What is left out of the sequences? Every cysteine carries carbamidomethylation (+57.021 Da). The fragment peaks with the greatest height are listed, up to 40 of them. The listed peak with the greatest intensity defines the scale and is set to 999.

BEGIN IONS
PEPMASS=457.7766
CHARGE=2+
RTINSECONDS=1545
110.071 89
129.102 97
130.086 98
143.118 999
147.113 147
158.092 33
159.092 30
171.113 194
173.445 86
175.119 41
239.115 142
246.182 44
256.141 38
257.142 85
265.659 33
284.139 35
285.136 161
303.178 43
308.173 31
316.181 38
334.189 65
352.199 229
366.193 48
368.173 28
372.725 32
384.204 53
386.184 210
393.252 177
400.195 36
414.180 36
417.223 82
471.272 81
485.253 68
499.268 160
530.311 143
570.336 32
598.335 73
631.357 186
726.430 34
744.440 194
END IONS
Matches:
  GILTHFVK (confident, 99%)
Modified residues: none | Chemical formula: C44H71N11O10 | Calculated mass: 913.5385 Da | Bonds covered: 6 of 7 | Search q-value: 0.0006 | Organism: Fusobacterium nucleatum | Precursor neutral mass: 913.539 Da | Order not shown by the fragments: G1-I2
Peak identities: y1 at 147.11, y2 at 246.18, y3 at 393.25, y4 at 530.31, y4^2 at 265.66, y5 at 631.36, y5^2 at 316.18, y6 at 744.44, y6^2 at 372.73, b2 at 171.11, y1-H2O at 129.10, y1-NH3 at 130.09, y4-NH3^2 at 257.14, y6-H2O at 726.43, a2 at 143.12, internal TH at 239.12, internal HF at 285.14, internal LTH-H2O at 334.19, internal LTH at 352.20, internal THF-H2O at 368.17, internal HFV at 384.20, internal THF at 386.18, internal THFV at 485.25, internal LTHF at 499.27, Imm-H at 110.07

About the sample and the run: The analysed material came from Fusobacterium nucleatum subsp. nucleatum ATCC 23726. The study maps the RNA landscape of Fusobacterium nucleatum and tests the regulatory sRNA FoxI by proteomics. Total protein or outer membrane fractions were analysed from bacteria carrying an empty vector, a FoxI overexpression plasmid, or a plasmid expressing the mutant FoxI-3C, with a gel region of interest analysed. The sample: strain: ATCC 23726. The proteins underwent trypsin digestion. Spectra from Orbitrap Fusion, fragmentation method HCD.